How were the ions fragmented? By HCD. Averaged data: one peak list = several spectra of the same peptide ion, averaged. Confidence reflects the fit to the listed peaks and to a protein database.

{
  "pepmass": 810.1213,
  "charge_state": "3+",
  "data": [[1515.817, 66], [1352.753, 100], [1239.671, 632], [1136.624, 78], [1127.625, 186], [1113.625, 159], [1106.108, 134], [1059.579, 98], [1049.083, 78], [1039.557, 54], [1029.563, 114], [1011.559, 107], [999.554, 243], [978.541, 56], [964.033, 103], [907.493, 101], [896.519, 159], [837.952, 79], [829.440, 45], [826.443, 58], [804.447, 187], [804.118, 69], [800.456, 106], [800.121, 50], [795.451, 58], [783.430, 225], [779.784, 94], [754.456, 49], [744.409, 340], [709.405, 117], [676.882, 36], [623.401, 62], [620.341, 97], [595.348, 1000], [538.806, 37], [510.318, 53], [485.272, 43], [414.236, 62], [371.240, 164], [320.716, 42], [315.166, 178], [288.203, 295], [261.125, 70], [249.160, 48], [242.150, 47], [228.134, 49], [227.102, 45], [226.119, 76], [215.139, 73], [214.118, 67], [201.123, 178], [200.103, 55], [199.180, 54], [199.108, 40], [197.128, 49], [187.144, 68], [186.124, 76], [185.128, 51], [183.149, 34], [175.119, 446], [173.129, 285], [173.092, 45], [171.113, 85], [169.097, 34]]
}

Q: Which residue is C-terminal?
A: R = arginine.

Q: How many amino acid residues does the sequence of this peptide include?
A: It has 20 residues.

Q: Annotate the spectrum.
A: 175.119 y1 +R, 371.240 y3 +PV, 186.124 y3 2+, 320.716 y5 2+ +LR, 800.456 y6 +C(cam), 538.806 y8 2+ +YI, 595.348 y9 2+ +L, 709.405 y11 2+ +LD, 837.952 y13 2+ +QE, 201.123 b2 +SL, 315.166 b3 +N, 414.236 b4 +V, 485.272 b5 +A, 754.456 b7 +LR, 1011.559 b9 +QE, 1239.671 b11 +LD, 620.341 b11 2+, 1352.753 b12 +L, 676.882 b12 2+, 1515.817 b13 +Y, 1029.563 b17 2+, 1127.625 b19 2+ +PV, 510.318 y4-NH3, 623.401 y5-NH3, 783.430 y6-NH3, 896.519 y7-NH3, 1059.579 y8-NH3, 829.440 y13-NH3 2+, 907.493 y14-NH3 2+, 964.033 y15-NH3 2+, 999.554 y16-NH3 2+, 1049.083 y17-NH3 2+, 1106.108 y18-NH3 2+, 173.129 a2, 804.118 precursor-H2O 3+, 804.447 precursor-NH3 3+, 171.113 int(VA), 185.128 int(AL), 197.128 int(PV), 214.118 int(NV), 228.134 int(LN)

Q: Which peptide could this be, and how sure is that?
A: SLNVALRQELDLYIC(cam)LRPVR (confidence 99%)